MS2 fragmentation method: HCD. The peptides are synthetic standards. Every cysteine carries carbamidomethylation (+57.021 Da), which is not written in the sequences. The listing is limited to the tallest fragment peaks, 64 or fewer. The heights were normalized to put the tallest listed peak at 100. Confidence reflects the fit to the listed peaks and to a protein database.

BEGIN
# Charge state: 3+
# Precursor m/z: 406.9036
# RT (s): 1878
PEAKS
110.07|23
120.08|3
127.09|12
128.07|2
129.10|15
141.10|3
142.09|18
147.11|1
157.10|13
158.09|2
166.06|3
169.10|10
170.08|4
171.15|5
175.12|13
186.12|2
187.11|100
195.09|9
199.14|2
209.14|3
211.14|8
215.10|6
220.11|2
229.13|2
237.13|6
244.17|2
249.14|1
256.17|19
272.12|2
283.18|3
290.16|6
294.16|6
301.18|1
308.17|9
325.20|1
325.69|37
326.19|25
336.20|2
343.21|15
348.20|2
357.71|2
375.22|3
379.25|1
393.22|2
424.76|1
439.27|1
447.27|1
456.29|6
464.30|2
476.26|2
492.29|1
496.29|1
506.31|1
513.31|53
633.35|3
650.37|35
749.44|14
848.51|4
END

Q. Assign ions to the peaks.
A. y(1) +R 175.12; y(3) +PA 343.21; y(4) +L 456.29; y(5) +G 513.31; y(6) +H 650.37; y(6) 2+ 325.69; y(7) +V 749.44; y(7) 2+ 375.22; y(8) +V 848.51; y(8) 2+ 424.76; b(2) +DV 215.10; b(3) +G 272.12; y(1)-NH3 158.09; y(2)-NH3 229.13; y(3)-H2O 325.20; y(3)-NH3 326.19; y(4)-NH3 439.27; y(5)-NH3 496.29; y(6)-NH3 633.35; a(2) 187.11; int. VG-CO 129.10; int. PA-CO 141.10; int. VG 157.10; int. PA 169.10; int. VV-CO 171.15; int. HG 195.09; int. VV 199.14; int. VH-CO 209.14; int. LP 211.14; int. VH 237.13; int. VGV 256.17; int. VHG 294.16; int. HGL 308.17; int. VVH 336.20; int. VVHG 393.22; imm H 110.07

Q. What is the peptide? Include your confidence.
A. DVGVVVHGLPAR
Est. probability: 99%
Alternative assignments: none in contention